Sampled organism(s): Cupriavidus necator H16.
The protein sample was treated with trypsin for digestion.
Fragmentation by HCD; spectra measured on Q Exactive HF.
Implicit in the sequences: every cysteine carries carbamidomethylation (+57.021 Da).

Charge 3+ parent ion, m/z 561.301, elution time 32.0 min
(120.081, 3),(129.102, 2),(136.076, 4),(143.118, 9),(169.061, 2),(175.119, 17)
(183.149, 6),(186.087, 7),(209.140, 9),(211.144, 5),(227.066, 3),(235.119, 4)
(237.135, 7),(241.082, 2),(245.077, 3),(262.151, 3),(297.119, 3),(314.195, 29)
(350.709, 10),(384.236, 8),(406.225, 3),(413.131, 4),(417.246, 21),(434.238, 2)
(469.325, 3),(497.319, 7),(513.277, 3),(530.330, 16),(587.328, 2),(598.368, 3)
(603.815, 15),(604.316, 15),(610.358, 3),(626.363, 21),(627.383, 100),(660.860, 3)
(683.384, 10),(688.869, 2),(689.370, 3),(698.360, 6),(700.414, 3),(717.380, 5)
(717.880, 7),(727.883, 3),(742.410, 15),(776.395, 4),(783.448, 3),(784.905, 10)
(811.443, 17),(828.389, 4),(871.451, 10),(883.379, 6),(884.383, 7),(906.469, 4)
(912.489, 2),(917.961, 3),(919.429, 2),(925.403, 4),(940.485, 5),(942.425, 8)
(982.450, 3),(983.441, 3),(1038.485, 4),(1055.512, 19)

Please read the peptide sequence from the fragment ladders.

The neutral mass of the precursor (m/z 561.301, 3+) is 1680.881 Da.

With water plus a proton (19.018) as the starting point, the y ladder from the C-terminus reads:
y1 175.119: +156.101 = R
y3 417.246: +242.127 = a gap, perhaps E + L/I, or K + N
y4 530.330: +113.084 = L/I
y5 627.383: +97.053 = P
y6 742.410: +115.027 = D
y7 871.451: +129.041 = E
Delta mass, final y ion to intact peptide (MH+): 810.44 = an unread stretch

In the b series, reading runs from the N-terminus and begins at a proton (1.007):
b? 384.236: +383.229 = an unread stretch
b? 497.319: +113.083 = L/I
b? 626.363: +129.044 = E
b? 683.384: +57.021 = G
b? 811.443: +128.059 = Q
b? 940.485: +129.042 = E
b? 1055.512: +115.027 = D

Combined: {383.229}LEGQEDPL{242.127}R. These steps give only the mass of each gap. L is written for L/I.

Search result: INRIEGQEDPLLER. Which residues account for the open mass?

Gap 383.229 -> INR (383.228)
Gap 242.127 -> LE (242.127)
Peptide mass: 1680.879 Da (calculated).

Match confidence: 99%
Peak labels:
| m/z | ion |
|---|---|
| 175.12 | y1 |
| 183.15 | PL-CO internal |
| 186.09 | GQ internal |
| 211.14 | PL internal |
| 227.07 | ED-H2O internal |
| 245.08 | ED internal |
| 314.20 | y5++ |
| 384.24 | b3 |
| 406.23 | b7++ |
| 417.25 | y3 |
| 469.33 | a4 |
| 497.32 | b4 |
| 513.28 | NRIE internal |
| 530.33 | y4 |
| 598.37 | a5 |
| 610.36 | y5-NH3 |
| 626.36 | b5 |
| 627.38 | y5 |
| 683.38 | b6 |
| 727.88 | y12++ |
| 742.41 | y6 |
| 776.40 | y13-NH3++ |
| 783.45 | a7 |
| 784.91 | y13++ |
| 811.44 | b7 |
| 871.45 | y7 |
| 912.49 | a8 |
| 940.49 | b8 |
| 1038.49 | b9-NH3 |
| 1055.51 | b9 |